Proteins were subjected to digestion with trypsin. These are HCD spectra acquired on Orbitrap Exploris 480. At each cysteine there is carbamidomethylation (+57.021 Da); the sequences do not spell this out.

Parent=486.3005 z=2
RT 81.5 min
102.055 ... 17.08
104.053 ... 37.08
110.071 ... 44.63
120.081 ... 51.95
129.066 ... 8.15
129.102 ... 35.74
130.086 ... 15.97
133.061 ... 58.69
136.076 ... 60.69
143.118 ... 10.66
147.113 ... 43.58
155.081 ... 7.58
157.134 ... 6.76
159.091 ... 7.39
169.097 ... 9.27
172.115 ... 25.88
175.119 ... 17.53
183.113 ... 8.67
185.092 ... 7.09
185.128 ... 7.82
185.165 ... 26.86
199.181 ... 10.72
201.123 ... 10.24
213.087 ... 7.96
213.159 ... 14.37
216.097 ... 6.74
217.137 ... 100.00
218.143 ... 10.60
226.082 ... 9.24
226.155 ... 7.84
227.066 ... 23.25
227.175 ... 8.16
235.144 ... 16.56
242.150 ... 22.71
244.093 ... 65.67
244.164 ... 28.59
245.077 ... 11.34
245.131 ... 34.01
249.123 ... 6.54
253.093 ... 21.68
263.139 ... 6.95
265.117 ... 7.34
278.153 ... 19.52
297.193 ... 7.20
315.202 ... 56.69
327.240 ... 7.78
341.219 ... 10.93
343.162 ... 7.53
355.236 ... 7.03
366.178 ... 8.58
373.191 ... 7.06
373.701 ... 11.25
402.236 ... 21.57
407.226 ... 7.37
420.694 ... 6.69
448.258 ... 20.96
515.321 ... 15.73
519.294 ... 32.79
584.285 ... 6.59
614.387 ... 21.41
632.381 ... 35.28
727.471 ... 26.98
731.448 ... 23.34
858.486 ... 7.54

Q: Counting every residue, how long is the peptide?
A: Number of residues: 9.

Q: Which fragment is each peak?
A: 104.053 imm. M; 129.102 y1-H2O; 130.086 y1-NH3; 147.113 y1; 201.123 y2-NH3; 217.137 a2; 245.131 b2; 297.193 y3-H2O; 315.202 y3; 355.236 y7-H2O++; 402.236 y4; 515.321 y5; 614.387 y6; 727.471 y7

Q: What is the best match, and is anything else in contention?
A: MLIVLSPAK (almost certain)

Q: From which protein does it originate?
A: UPF0246 protein Rmet_0978 (Rmet_0978, Q1LPR2), residues 1 to 9.

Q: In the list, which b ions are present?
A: b2.